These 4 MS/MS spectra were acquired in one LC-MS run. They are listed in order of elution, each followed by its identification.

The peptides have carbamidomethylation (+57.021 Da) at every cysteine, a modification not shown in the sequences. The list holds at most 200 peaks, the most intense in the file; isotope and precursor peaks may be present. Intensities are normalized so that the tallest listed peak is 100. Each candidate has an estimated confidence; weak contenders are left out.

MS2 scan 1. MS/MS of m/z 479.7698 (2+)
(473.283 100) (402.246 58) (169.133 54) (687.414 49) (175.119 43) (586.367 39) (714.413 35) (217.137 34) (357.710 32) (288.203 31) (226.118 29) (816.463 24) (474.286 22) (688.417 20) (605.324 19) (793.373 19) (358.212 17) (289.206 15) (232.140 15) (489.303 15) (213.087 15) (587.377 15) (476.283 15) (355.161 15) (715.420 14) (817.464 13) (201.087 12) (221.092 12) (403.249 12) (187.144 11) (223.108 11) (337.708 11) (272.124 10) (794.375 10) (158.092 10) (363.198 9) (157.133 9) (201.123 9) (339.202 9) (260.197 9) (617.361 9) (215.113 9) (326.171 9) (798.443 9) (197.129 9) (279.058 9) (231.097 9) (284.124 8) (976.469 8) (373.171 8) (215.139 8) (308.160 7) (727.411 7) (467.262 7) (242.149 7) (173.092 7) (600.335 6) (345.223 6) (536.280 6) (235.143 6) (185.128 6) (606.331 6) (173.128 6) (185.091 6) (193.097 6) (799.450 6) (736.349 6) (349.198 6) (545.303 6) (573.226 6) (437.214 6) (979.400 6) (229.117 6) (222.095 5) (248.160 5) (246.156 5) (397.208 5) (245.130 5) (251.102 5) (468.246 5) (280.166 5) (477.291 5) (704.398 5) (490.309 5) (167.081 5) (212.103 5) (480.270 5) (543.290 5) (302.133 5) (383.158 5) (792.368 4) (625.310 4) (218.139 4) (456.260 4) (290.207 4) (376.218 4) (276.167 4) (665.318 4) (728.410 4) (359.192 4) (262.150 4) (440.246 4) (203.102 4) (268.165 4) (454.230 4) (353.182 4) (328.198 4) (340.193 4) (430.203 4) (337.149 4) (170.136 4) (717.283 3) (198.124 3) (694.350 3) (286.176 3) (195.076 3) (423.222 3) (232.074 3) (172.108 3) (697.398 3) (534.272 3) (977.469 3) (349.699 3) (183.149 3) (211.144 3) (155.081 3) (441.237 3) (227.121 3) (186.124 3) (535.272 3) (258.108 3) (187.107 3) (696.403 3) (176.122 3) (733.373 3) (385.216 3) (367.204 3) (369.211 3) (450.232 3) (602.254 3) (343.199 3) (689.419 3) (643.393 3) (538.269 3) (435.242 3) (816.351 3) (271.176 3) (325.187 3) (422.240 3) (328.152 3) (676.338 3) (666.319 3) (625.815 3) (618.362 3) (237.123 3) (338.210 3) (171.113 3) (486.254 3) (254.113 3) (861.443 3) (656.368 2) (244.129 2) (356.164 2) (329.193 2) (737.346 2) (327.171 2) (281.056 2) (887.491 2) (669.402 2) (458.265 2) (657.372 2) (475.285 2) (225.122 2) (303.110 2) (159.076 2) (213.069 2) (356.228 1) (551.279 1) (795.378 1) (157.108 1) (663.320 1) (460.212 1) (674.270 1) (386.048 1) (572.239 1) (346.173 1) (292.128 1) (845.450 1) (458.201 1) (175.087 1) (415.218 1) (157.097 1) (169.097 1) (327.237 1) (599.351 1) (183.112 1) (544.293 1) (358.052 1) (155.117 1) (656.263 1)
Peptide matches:
#1 AAETLAGIGR (99%)
Calculated monoisotopic mass: 957.5243 Da | Matched intensity: 36% | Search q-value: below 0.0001 | Order not fixed by the main ion series: none
Peak identities: 473.283 y5; 402.246 y4; 687.414 y7; 175.119 y1; 586.367 y6; 816.463 y8; 474.286 y5 M+1; 688.417 y7 M+1; 232.140 y2; 355.161 b4-18; 817.464 y8 M+1; 403.249 y4 M+1; 272.124 b3; 158.092 y1-17; 215.113 y2-17; 798.443 y8-18; 284.124 internal-AET-18; 373.171 b4; 242.149 internal-LAG; 345.223 y3; 799.450 y8-18 M+1; 468.246 b5-18; 302.133 internal-AET; 456.260 y5-17; 268.165 internal-TLA-18; 328.198 y3-17; 286.176 internal-TLA; 176.122 y1 M+1; 385.216 y4-17; 343.199 internal-TLAG; 689.419 y7 M+2; 435.242 y9-18^2; 486.254 b5; 254.113 b3-18; 244.129 a3; 356.164 b4-18 M+1; 887.491 y9; 669.402 y7-18; 475.285 y5 M+2; 157.108 y1-18; 415.218 internal-AETL

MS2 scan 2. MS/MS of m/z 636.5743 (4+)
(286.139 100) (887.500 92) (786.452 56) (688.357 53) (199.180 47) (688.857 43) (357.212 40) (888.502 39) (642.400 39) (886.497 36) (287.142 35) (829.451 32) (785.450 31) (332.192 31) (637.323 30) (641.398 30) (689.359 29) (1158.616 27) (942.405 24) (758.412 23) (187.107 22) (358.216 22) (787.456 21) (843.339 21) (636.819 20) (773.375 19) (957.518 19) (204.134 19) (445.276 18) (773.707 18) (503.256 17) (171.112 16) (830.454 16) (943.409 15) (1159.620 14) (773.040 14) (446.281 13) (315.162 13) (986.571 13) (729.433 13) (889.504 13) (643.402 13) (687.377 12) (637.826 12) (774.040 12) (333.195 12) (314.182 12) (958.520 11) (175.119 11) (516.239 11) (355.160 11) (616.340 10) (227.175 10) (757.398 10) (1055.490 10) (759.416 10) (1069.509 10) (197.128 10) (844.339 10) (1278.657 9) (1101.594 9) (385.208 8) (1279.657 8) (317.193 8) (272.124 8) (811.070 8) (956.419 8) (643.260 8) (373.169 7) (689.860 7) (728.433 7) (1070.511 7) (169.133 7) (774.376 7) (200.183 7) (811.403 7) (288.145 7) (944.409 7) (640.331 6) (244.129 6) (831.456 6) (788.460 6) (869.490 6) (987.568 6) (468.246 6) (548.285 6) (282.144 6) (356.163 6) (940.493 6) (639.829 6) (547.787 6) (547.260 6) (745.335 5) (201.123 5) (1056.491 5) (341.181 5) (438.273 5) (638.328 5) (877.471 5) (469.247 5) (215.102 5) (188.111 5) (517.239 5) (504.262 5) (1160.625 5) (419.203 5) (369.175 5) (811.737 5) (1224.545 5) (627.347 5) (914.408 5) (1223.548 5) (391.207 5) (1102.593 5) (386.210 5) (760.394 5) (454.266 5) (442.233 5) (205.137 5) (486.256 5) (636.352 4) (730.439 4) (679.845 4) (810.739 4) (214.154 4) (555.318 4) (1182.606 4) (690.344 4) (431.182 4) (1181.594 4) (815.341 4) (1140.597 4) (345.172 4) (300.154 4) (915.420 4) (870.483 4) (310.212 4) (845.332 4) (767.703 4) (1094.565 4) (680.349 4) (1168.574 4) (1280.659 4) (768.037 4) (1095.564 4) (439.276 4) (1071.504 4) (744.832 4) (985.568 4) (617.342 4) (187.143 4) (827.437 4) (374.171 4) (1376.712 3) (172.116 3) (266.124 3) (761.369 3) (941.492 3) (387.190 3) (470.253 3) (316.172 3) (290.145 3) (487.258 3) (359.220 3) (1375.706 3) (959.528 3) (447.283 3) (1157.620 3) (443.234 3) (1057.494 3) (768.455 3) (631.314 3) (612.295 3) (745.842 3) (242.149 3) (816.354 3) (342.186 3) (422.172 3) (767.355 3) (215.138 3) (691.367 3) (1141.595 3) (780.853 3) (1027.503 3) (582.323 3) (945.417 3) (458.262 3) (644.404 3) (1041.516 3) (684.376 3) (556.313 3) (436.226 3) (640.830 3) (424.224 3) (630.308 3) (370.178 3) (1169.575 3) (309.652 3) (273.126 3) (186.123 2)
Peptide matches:
#1 IICNRPDAEVPPSHQAAAIGEAAR (99%)
Calculated monoisotopic mass: 2542.2711 Da | Matched intensity: 30% | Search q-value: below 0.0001 | Order not fixed by the main ion series: C3-E9, G20-E21
Peak identities: 688.357 y14^2; 199.180 a2; 688.857 y14^2 M+1; 829.451 y9; 689.359 y14^2 M+2; 758.412 y8; 773.375 y22^3 M+1; 957.518 y10; 773.707 y22^3 M+2; 503.256 y5; 830.454 y9 M+1; 773.040 y22^3; 687.377 y7; 774.040 y22^3 M+3; 958.520 y10 M+1; 175.119 y1; 616.340 y6; 227.175 b2; 759.416 y8 M+1; 1069.509 b9; 1278.657 y13; 1279.657 y13 M+1; 317.193 y3; 272.124 internal-EAA; 811.070 y23^3 M+1; 689.860 y14^2 M+3; 1070.511 b9 M+1; 200.183 a2 M+1; 811.403 y23^3 M+2; 640.331 y13^2 M+1; 831.456 y9 M+2; 548.285 y11^2 M+1; 282.144 internal-PPS; 639.829 y13^2; 547.787 y11^2; 547.260 internal-PPSHQ; 504.262 y5 M+1; 419.203 internal-PPSH; 811.737 y23^3 M+3; 679.845 y14-17^2; 810.739 y23^3; 1182.606 y12 M+1; 431.182 internal-CNR; 1181.594 y12; 300.154 internal-AEV; 1094.565 y11; 680.349 y14-17^2 M+1; 1168.574 b10; 1280.659 y13 M+2; 1095.564 y11 M+1; 617.342 y6 M+1; 1376.712 y14 M+1; 1375.706 y14; 959.528 y10 M+2; 631.314 y13-17^2; 242.149 internal-AIG; 1041.516 a9; 640.830 y13^2 M+2; 1169.575 b10 M+1; 273.126 internal-EAA M+1
Probably co-isolated: IGDVTGSPVIQGK/2 at m/z 635.85, with 171.112 b2; 204.134 y2; 286.139 b3; 332.192 y3; 385.208 b4; 445.276 y4; 486.256 b5; 630.308 b7; 641.398 y6; 728.433 y7; 785.450 y8; 886.497 y9; 985.568 y10; 1157.620 y12

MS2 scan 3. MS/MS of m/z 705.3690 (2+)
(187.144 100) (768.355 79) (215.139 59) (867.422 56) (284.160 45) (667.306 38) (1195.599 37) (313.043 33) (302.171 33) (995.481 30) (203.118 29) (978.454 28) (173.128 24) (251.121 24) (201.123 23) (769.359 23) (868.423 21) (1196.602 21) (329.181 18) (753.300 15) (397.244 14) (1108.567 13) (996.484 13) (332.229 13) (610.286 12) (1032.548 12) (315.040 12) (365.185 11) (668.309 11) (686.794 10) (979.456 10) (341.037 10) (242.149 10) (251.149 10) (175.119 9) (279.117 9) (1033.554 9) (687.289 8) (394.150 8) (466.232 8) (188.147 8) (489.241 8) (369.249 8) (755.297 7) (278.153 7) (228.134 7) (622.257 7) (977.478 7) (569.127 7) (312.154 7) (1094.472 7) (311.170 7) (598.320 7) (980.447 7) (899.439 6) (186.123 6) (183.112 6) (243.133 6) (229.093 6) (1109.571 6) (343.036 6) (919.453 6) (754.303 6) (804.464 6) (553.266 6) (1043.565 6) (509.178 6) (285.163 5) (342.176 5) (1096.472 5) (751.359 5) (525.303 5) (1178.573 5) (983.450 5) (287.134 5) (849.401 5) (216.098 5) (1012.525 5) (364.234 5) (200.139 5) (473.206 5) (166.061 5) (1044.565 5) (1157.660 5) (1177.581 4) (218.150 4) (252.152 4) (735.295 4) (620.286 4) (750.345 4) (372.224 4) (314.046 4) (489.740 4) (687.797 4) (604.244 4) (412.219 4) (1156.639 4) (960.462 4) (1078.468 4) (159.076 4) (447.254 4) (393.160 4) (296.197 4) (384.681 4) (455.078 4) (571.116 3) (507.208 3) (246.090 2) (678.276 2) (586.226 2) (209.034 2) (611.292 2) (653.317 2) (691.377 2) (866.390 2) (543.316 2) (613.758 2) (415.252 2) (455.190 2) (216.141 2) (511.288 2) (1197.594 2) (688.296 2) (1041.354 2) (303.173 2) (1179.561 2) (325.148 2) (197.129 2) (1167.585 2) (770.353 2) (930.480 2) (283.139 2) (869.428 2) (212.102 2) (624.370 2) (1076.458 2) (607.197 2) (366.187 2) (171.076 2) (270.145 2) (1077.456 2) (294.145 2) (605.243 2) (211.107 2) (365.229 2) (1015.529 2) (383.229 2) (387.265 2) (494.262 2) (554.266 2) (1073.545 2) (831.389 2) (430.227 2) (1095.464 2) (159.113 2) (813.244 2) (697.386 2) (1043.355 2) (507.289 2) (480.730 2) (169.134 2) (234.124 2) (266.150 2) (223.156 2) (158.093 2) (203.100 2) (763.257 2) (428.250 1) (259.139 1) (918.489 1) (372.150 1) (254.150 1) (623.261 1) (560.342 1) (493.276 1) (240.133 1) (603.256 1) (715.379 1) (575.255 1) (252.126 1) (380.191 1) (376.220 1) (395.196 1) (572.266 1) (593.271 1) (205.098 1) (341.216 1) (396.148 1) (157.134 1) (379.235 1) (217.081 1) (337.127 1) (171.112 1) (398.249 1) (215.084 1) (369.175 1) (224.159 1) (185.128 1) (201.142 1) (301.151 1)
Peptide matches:
#1 TLSLQVTGGSTSMK (99%)
Calculated monoisotopic mass: 1408.7232 Da | Matched intensity: 60% | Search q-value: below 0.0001 | Order not fixed by the main ion series: T1-L2, M13-K14
Peak identities: 187.144 a2; 768.355 y8; 215.139 b2; 867.422 y9; 284.160 b3-18; 667.306 y7; 1195.599 y12; 302.171 b3; 995.481 y10; 978.454 y10-17; 173.128 internal-LS-28; 201.123 internal-LS; 769.359 y8 M+1; 868.423 y9 M+1; 1196.602 y12 M+1; 329.181 internal-SLQ; 397.244 b4-18; 1108.567 y11; 996.484 y10 M+1; 610.286 y6; 365.185 y3; 668.309 y7 M+1; 979.456 y10-17 M+1; 242.149 internal-LQ; 466.232 y4; 188.147 a2 M+1; 489.241 y10-18^2; 278.153 y2; 228.134 internal-QV; 977.478 y10-18; 311.170 internal-SLQ-18; 183.112 internal-LS-18; 1109.571 y11 M+1; 553.266 y5; 285.163 b3-18 M+1; 525.303 b5-18; 1178.573 y12-17; 216.098 internal-TGG; 200.139 internal-QV-28; 1177.581 y12-18; 750.345 y8-18; 489.740 y10-18^2 M+1; 159.076 internal-TG; 384.681 y8^2; 611.292 y6 M+1; 543.316 b5; 415.252 b4; 216.141 b2 M+1; 303.173 b3 M+1; 325.148 y7-18^2; 197.129 b2-18; 869.428 y9 M+2; 624.370 b6-18; 366.187 y3 M+1; 554.266 y5 M+1; 428.250 internal-SLQV; 341.216 internal-LQV; 398.249 b4-18 M+1; 201.142 internal-QV-28 M+1

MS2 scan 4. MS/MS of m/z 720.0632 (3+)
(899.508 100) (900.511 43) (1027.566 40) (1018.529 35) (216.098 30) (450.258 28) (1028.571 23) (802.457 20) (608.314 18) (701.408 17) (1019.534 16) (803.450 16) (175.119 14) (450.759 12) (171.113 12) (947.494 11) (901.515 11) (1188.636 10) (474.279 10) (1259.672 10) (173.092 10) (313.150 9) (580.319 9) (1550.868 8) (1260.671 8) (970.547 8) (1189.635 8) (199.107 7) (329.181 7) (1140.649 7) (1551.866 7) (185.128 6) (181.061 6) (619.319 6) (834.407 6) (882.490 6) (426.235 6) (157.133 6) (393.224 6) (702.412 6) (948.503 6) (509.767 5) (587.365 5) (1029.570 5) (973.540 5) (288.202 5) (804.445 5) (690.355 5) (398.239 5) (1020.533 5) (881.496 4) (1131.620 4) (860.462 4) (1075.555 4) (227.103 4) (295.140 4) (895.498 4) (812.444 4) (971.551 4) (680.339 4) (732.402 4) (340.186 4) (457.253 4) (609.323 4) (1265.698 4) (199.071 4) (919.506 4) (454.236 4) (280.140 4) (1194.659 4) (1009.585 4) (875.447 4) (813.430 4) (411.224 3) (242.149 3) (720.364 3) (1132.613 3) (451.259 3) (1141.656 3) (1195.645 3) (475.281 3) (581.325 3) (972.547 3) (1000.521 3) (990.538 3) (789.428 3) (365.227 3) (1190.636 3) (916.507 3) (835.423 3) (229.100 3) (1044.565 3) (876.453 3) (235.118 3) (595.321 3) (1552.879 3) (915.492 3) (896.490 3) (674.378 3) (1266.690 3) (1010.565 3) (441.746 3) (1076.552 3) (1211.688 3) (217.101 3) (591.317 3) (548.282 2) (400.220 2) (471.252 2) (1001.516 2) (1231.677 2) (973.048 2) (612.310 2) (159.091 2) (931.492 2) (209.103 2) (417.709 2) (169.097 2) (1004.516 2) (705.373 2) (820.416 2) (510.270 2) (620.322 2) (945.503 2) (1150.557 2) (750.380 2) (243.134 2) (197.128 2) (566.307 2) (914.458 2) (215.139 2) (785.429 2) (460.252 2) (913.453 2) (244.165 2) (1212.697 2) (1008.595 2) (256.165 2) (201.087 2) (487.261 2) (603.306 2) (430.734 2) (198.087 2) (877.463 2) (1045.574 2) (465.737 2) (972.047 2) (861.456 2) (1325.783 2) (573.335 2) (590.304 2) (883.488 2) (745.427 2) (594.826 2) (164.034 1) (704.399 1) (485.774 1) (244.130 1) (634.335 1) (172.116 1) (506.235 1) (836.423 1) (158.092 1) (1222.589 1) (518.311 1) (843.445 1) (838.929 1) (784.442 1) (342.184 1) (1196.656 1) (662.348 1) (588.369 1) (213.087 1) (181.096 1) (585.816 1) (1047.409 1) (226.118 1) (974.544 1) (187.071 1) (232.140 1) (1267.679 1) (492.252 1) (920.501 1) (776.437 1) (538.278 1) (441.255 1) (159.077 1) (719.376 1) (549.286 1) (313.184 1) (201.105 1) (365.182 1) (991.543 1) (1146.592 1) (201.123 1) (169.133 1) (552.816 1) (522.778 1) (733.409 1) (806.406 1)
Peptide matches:
#1 SQLAAHPELALGAPTNIWLR (99%)
Calculated monoisotopic mass: 2157.1695 Da | Matched intensity: 74% | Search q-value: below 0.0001 | Order not fixed by the main ion series: S1-Q2
Peak identities: 899.508 y7; 900.511 y7 M+1; 1027.566 y9; 1018.529 b10; 216.098 b2; 450.258 y7^2; 1028.571 y9 M+1; 802.457 y6; 608.314 b6; 701.408 y5; 1019.534 b10 M+1; 175.119 y1; 450.759 y7^2 M+1; 171.113 internal-LG; 947.494 b9; 901.515 y7 M+2; 1188.636 b12; 474.279 y3; 1259.672 b13; 313.150 internal-PTN; 580.319 a6; 1550.868 y14; 1260.671 b13 M+1; 970.547 y8; 1189.635 b12 M+1; 199.107 internal-PT; 329.181 b3; 1140.649 y10; 1551.866 y14 M+1; 185.128 internal-LA; 834.407 b8; 426.235 internal-PTNI; 157.133 internal-LA-28; 393.224 internal-LAAH; 702.412 y5 M+1; 948.503 b9 M+1; 509.767 b10^2; 587.365 y4; 1029.570 y9 M+2; 288.202 y2; 1020.533 b10 M+2; 881.496 y7-18; 1131.620 b11; 227.103 internal-PE; 295.140 internal-PTN-18; 971.551 y8 M+1; 340.186 internal-PEL; 457.253 y3-17; 609.323 b6 M+1; 199.071 b2-17; 280.140 internal-AAH; 1194.659 y11-17; 411.224 internal-PELA; 242.149 internal-QL; 451.259 y7^2 M+2; 1141.656 y10 M+1; 475.281 y3 M+1; 581.325 internal-PELALG; 972.547 y8 M+2; 1000.521 b10-18; 990.538 a10; 1190.636 b12 M+2; 235.118 internal-HP; 1552.879 y14 M+2; 441.746 y7-17^2; 1211.688 y11; 217.101 b2 M+1; 400.220 b4; 471.252 b5; 1001.516 b10-18 M+1; 1231.677 a13; 612.310 internal-PTNIW; 159.091 imm. W; 209.103 internal-AH; 417.709 b8^2; 169.097 internal-AP; 705.373 b7; 510.270 b10^2 M+1; 243.134 internal-EL; 566.307 b11^2; 215.139 internal-EL-28; 785.429 y6-17; 1212.697 y11 M+1; 256.165 internal-LAA; 198.087 b2-18; 465.737 b9-17^2; 590.304 b6-18; 594.826 b12^2; 485.774 y8^2; 172.116 internal-LG M+1; 158.092 y1-17; 784.442 y6-18; 588.369 y4 M+1; 181.096 internal-PT-18; 585.816 b12-18^2; 226.118 internal-GAP; 441.255 y7-18^2; 991.543 a10 M+1

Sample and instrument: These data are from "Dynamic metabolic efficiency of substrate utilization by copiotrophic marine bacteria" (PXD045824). Species listed for the study: Alteromonas macleodii and Ruegeria pomeroyi DSS-3. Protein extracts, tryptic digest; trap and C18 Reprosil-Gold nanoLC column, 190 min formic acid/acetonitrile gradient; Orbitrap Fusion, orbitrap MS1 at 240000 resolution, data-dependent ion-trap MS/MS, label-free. The sample: strain: DSS-3; material: cells; medium: acetate. The peptides result from digestion with trypsin. MS/MS acquired on Orbitrap Fusion.